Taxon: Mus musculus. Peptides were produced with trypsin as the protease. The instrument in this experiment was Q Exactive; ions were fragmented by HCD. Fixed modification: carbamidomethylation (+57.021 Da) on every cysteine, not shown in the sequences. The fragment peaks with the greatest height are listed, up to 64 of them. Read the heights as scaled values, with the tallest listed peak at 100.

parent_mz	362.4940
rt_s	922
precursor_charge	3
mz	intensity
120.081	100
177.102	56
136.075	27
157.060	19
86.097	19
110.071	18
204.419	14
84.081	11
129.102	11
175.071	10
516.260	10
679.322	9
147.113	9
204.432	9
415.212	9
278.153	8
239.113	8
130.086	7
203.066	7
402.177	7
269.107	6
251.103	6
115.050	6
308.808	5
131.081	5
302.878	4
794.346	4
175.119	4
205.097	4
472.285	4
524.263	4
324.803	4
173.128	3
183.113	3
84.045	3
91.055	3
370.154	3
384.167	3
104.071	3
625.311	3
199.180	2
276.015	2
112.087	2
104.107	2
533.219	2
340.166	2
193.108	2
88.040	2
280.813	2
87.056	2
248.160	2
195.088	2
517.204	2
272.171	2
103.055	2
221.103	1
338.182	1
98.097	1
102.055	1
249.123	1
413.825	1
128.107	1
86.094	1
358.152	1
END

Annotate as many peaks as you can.
mz,ion
147.113,y1 +K
278.153,y2 +M
415.212,y3 +H
516.260,y4 +T
679.322,y5 +Y
340.166,y5++
794.346,y6 +D
205.097,b2 +GF
129.102,y1-H2O
130.086,y1-NH3
177.102,a2
175.071,int(SD-CO)
203.066,int(SD)
221.103,int(TH-H2O)
239.113,int(TH)
269.107,int(HM)
370.154,int(THM)
384.167,int(YTH-H2O)
402.177,int(YTH)
517.204,int(DYTH)
533.219,int(YTHM)
84.081,immonium K-NH3
88.040,immonium D
110.071,immonium H
120.081,immonium F
136.075,immonium Y

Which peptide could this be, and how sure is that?
1. GFSDYTHMK, probability 99%

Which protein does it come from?
Nebulette (Nebl, Q0II04), residues 135 to 143.

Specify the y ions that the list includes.
y1, y2, y3, y4, y5 and y6.

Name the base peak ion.
The identity of the m/z 120.081 peak is immonium F: the immonium ion of phenylalanine.